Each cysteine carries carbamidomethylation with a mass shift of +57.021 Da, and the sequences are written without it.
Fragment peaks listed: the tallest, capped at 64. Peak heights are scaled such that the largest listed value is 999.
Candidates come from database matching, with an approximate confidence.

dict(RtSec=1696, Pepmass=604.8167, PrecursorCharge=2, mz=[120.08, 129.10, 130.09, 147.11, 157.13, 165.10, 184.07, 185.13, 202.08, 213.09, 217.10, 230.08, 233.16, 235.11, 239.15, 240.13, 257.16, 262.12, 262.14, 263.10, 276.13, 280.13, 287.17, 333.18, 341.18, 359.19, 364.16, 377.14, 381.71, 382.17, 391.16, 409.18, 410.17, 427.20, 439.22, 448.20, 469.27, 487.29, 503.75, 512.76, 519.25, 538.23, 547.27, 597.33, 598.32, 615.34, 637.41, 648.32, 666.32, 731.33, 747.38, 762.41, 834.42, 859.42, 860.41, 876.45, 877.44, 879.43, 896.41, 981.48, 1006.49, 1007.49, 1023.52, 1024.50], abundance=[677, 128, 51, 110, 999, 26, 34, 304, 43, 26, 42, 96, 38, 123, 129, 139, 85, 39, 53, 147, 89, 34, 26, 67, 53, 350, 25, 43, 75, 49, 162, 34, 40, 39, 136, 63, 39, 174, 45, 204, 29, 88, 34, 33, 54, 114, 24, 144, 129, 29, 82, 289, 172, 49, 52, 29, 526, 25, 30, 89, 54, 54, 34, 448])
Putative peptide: AIFN(deam)FQKPDK, firm, 99%
Mods: deamidation on N4; Error: -4.0 ppm; Bond coverage: 8 of 9; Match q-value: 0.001; Observed mass: 1207.619 Da
Fragment annotation: {"y1": 147.11, "y2": 262.14, "y3": 359.19, "y4": 487.29, "y5": 615.34, "y6": 762.41, "y6²⁺": 381.71, "y7": 877.44, "y7²⁺": 439.22, "y8": 1024.50, "y8²⁺": 512.76, "b2": 185.13, "y1-H2O": 129.10, "y1-NH3": 130.09, "y3-H2O": 341.18, "y4-H2O": 469.27, "y5-H2O": 597.33, "y5-NH3": 598.32, "y7-H2O": 859.42, "y7-NH3": 860.41, "y8-H2O": 1006.49, "y8-H2O²⁺": 503.75, "a2": 157.13, "internal PD": 213.09, "internal FN(deam)-CO": 235.11, "internal QK": 257.16, "internal FN(deam)": 263.10, "internal FQ": 276.13, "internal N(deam)FQ": 391.16, "internal FN(deam)F": 410.17, "internal N(deam)FQK": 519.25, "internal FN(deam)FQ": 538.23, "Imm-F": 120.08, "y8-H2O+i": 1007.49}

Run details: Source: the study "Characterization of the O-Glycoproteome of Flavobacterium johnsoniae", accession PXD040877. This one is from Flavobacterium johnsoniae UW101. Sample conditions: strain: UW101; material: soluble fraction; extract: SDS-PAGE gel bands, trypsin digest. Proteolysis was carried out with trypsin. Instrument | Orbitrap Fusion Lumos.